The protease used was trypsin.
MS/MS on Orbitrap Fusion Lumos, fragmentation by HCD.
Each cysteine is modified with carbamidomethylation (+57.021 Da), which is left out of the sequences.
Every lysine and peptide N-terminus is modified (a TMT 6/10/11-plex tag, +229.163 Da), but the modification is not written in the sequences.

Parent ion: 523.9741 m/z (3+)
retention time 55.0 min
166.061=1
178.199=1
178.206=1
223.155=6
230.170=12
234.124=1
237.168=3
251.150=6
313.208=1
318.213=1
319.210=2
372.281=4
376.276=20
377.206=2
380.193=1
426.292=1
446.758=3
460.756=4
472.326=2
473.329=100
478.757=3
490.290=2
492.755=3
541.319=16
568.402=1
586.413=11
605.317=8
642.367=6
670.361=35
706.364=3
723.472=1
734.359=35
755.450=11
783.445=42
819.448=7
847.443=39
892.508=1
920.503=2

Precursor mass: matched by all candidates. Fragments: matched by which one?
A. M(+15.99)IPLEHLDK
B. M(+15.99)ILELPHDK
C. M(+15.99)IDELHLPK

M(+15.99)IDELHLPK, labeled C.

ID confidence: 0.99
Interpreted peaks: {"y2": 473.329, "b5-CH4SO": 783.445, "b5": 847.443, "b4": 734.359, "b4-CH4SO": 670.361, "y1": 376.276, "b3-CH4SO": 541.319, "cleaved tag": 230.170, "y3": 586.413, "b3": 605.317, "a5": 819.448, "int(LH)": 251.150, "int(LH-CO)": 223.155, "a4": 706.364, "b6++": 492.755, "y2++": 237.168, "b6-CH4SO": 920.503, "b1": 377.206, "b2": 490.290, "y4": 723.472, "int(ELH)": 380.193, "y3-H2O": 568.402, "b2-CH4SO": 426.292}